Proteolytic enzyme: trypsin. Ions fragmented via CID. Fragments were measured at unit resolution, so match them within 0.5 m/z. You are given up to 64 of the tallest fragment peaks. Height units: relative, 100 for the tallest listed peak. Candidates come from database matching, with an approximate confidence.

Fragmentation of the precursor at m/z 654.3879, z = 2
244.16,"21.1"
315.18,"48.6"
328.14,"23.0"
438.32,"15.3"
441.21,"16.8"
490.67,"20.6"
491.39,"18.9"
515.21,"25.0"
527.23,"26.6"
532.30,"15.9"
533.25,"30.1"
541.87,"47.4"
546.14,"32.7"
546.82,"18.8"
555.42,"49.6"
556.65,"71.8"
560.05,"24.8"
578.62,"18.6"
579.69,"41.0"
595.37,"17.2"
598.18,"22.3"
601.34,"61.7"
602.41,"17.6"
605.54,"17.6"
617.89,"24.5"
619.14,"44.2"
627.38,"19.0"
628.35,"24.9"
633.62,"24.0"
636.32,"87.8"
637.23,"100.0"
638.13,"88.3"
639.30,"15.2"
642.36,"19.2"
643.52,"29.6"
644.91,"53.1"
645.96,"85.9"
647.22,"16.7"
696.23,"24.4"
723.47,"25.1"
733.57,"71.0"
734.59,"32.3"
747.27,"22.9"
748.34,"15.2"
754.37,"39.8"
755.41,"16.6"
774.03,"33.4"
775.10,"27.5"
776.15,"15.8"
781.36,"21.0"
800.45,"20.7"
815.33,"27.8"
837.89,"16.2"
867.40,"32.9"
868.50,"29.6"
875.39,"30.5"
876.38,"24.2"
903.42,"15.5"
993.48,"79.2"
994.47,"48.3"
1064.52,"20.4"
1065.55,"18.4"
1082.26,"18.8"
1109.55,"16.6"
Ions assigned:
y2	244.16
y3	315.18
b3	328.14
b4	441.21
y5	527.23
y10^2	555.42
y7	754.37
y7 isotope	755.41
b7	781.36
y8	867.40
b9	993.48
b9 isotope	994.47
b10	1064.52
y10	1109.55
Top hit: VVEIIARPDAPK (secure)
Modified residues: none
Theoretical neutral mass: 1306.7609 Da
Precursor error: +0.3 ppm
Explained intensity: 22%
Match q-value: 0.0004
Order taken from the database: A6-R7, P8-D9, P11-K12